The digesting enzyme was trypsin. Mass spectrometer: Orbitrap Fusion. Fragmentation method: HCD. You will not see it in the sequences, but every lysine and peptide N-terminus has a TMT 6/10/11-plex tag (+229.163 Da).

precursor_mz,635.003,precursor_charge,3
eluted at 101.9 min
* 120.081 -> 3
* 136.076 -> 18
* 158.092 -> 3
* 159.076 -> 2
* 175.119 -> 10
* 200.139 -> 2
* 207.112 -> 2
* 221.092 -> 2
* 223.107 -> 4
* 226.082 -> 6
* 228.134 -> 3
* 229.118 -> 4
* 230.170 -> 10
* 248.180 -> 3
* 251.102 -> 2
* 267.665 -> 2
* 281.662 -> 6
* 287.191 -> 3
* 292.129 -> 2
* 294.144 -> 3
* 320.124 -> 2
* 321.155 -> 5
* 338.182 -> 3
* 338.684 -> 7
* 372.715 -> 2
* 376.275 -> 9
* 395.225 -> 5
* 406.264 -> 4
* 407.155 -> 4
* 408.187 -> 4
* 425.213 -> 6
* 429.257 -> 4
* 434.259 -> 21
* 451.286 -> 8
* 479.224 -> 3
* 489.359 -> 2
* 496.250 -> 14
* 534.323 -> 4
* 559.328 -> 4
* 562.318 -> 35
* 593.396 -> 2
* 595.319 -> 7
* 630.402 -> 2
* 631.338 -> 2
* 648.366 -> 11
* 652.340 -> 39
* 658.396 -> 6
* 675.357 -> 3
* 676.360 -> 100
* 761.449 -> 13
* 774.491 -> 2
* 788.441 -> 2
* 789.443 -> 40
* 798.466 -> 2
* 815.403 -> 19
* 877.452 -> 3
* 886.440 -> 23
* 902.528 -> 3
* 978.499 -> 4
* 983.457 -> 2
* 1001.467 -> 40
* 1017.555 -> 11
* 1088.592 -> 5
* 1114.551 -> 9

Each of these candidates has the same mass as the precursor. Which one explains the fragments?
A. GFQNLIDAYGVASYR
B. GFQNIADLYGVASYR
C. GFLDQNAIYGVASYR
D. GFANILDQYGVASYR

GFQNLIDAYGVASYR, labeled A. Matched ions (b and y): 18 for A, 14 for B, 10 for C and 10 for D.

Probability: 0.99
Matched peaks:
120.08,F immonium
136.08,Y immonium
158.09,y(1)-NH3
159.08,int. AS
175.12,y(1)
200.14,int. NL-CO
221.09,int. YG
223.11,int. SY-CO
228.13,int. NL
229.12,int. ID
230.17,tag ion
251.10,int. SY
287.19,b(1)
292.13,int. AYG
321.16,y(2)-NH3
338.18,y(2)
406.26,a(2)
407.16,int. DAYG
408.19,y(3)-NH3
425.21,y(3)
434.26,b(2)
479.22,y(4)-NH3
496.25,y(4)
534.32,a(3)
562.32,b(3)
595.32,y(5)
648.37,a(4)
652.34,y(6)
676.36,b(4)
761.45,a(5)
789.44,b(5)
815.40,y(7)
886.44,y(8)
902.53,b(6)
983.46,y(9)-H2O
1001.47,y(9)
1017.56,b(7)
1088.59,b(8)
1114.55,y(10)
Another precursor seems to contribute: LESVMHTFQNAIER/3 at m/z 635.33, with b(3) 559.33, b(4) 658.40, y(7) 877.45, y(8) 978.50